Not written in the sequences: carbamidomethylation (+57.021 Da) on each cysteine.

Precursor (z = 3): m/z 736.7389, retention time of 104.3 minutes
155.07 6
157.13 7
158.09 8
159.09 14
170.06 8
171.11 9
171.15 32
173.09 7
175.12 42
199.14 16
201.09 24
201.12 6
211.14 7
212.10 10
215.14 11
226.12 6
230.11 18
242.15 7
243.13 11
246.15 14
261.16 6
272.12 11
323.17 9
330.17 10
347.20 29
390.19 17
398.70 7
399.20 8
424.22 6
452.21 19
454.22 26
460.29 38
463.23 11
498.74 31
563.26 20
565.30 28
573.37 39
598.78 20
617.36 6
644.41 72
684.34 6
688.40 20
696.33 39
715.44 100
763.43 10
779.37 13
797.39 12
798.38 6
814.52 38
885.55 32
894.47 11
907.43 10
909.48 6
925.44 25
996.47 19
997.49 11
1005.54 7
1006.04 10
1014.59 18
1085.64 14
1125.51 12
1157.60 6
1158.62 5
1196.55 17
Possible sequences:
1) VVPPQELMTQAEAVAALITAR | very strong, 99%
PTMs: none; Monoisotopic mass: 2207.1984 Da; Error: -1.6 ppm; Intensity explained: 67%; Bond coverage: 14 of 20; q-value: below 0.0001; From protein: Putative enoyl-CoA hydratase (fadB, A0A0K2G7D1); Residues: 179-199; Residues whose order the peaks leave open: P3-L7, T9-Q10
Fragment ions: 158.09 y1-NH3+, 171.11 internal-AV, 171.15 a2+, 173.09 internal-TA, 175.12 y1+, 199.14 b2+, 201.09 internal-AE, 212.10 internal-TQ-H2O, 215.14 internal-IT, 226.12 internal-PQ, 230.11 internal-TQ, 242.15 internal-AVA, 243.13 internal-EL, 246.15 y2+, 272.12 internal-AEA, 323.17 internal-PPQ, 330.17 y3-NH3+, 347.20 y3+, 452.21 internal-PPQE, 460.29 y4+, 565.30 internal-PPQEL, 573.37 y5+, 644.41 y6+, 696.33 internal-PPQELM, 715.44 y7+, 763.43 b7+, 814.52 y8+, 885.55 y9+, 894.47 b8+, 1005.54 y19++, 1006.04 y19++ 13C, 1014.59 y10+, 1085.64 y11+

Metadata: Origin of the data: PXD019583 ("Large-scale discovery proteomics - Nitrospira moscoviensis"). Origin (species): Nitrospira moscoviensis. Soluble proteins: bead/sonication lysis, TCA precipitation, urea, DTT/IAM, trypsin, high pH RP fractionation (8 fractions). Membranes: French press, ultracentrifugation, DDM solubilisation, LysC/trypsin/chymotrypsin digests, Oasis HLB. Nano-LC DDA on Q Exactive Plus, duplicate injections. Recorded for this sample: run type: fraction series; strain: M-1; genome: NZ_CP011801.1; material: cells; medium: NOB mineral salts medium with nitrite; setting: membrane bioreactor, steady state; extract: soluble protein fraction, high pH reversed-phase fractionated; fraction: high pH fraction 8. The protease used was trypsin.